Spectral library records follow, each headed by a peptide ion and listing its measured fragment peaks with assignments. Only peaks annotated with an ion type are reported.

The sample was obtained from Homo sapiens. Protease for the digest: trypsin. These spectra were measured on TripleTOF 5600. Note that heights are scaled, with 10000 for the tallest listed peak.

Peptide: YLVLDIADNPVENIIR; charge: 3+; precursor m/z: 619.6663
86.097 <10000> L/I immonium; 136.075 <3789> Y immonium; 249.161 <8676> a2; 277.154 <9926> b2; 301.113 <3031> int ADN;
376.223 <5507> b3; 420.745 <6265> y7 2+; 515.340 <3031> y4; 604.332 <3789> b5; 644.376 <8410> y5;
743.437 <5507> y6; 823.458 <4012> y7-NH3; 840.507 <9938> y7; 954.529 <2272> y8; 1000.495 <2286> b9-NH3;
1017.511 <7782> b9; 1069.554 <2272> y9; 1253.704 <1719> y11; 1351.678 <1515> y12-NH3; 1368.700 <1515> y12
Confidence in the match: secure